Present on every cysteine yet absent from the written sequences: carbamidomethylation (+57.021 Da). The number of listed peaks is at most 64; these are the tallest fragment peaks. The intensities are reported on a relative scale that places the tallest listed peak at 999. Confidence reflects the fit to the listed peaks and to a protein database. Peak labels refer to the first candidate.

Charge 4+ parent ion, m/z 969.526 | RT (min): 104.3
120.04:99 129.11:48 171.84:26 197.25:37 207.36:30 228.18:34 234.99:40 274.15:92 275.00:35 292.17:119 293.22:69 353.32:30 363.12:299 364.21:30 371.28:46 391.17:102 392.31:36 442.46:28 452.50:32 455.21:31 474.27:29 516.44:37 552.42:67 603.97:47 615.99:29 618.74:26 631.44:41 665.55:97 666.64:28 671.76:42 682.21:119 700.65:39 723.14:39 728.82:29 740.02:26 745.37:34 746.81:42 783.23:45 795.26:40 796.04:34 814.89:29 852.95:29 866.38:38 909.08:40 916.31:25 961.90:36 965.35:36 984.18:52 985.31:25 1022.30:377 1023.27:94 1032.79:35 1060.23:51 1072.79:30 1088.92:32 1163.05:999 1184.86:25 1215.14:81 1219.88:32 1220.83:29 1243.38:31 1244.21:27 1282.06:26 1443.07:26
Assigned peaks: 631.44 -> y12(2+), 1022.30 -> y19(2+), 234.99 -> b2 +FS, 292.17 -> b3 +G, 391.17 -> b4 +V, 228.18 -> y2-18, 274.15 -> b3-18, 363.12 -> a4, 120.04 -> immonium F, 392.31 -> b4 isotope
Best hit: FSGVPVLLLTGHAEAVQIPEDLPVMTKPFASAELAAR
Confidence: 90%
PTMs: none
Calculated monoisotopic mass: 3874.0703 Da
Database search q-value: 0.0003
Measured neutral mass: 3874.075 Da
Order not shown by the fragments: F1-S2, P5-I18, P19-M25, T26-R37

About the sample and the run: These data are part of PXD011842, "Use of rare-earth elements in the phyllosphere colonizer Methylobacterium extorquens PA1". Taxonomy: Methylorubrum extorquens PA1. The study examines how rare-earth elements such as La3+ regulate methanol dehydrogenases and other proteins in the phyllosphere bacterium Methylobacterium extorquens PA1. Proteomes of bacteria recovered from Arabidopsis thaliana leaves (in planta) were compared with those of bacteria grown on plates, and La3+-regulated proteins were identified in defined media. Sample details: strain: PA1; material: bacterial cells. The protease here was trypsin. Run on Orbitrap Fusion, fragmented with HCD. Fragment m/z values are accurate only to about 0.5.